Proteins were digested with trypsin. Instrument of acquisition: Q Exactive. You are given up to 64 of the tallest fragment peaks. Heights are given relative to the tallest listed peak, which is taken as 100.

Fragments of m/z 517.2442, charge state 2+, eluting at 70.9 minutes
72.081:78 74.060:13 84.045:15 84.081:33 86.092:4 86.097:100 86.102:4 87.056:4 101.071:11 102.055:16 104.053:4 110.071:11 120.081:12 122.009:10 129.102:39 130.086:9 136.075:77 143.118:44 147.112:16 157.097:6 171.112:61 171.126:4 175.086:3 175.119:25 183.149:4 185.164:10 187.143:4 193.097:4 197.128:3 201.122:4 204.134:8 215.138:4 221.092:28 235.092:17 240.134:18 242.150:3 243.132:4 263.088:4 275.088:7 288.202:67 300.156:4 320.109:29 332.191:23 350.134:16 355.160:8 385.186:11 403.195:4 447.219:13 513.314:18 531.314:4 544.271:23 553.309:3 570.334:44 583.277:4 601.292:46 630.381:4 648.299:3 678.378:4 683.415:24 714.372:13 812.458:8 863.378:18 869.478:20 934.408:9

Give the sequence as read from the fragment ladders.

The 2+ precursor ion, m/z 517.2442, has neutral mass 1032.474 Da.

The y-ion series, read from the C-terminus, with a start of 19.018 (water plus a proton):
y1 147.112: +128.094 = K
y2 204.134: +57.022 = G
y(n) 332.191: +128.057 = tentatively Q, or A + G, order unknown
y(n) 447.219: +115.028 = a gap consistent with D
y(n) 544.271: +97.052 = P
y(n) 601.292: +57.021 = G
y(n) 714.372: +113.080 = L/I
y(n) 863.378: +149.006 = C(+45.99)
y(n) 934.408: +71.030 = A
MH+ minus the last y ion: 99.07 = V

b ions, from the N-terminus, starting at a proton (1.007):
b2 171.112: +170.105 = tentatively A + V, or G + L/I, order unknown
b3 320.109: +148.997 = C(+45.99)

Partial sequence: VAC(+45.99)LGP[gap 115.028][gap 128.057]GK. Each L may be isoleucine.

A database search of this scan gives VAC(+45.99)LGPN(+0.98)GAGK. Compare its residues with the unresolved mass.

Gap 115.028 -> N(+0.98) (115.027)
Gap 128.057 -> GA (128.059)
The peptide's calculated mass is 1032.473 Da.

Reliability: very strong
Fragment assignments:
mz,ion
72.08,Imm-V
84.08,Imm-K-NH3
86.10,Imm-L/I
129.10,y1-H2O
130.09,y1-NH3
143.12,a2
147.11,y1
171.11,b2
204.13,y2
235.09,int. C(+45.99)L-CO
263.09,int. C(+45.99)L
320.11,b3
332.19,y4
447.22,y5
544.27,y6
601.29,y7
714.37,y8
863.38,y9
934.41,y10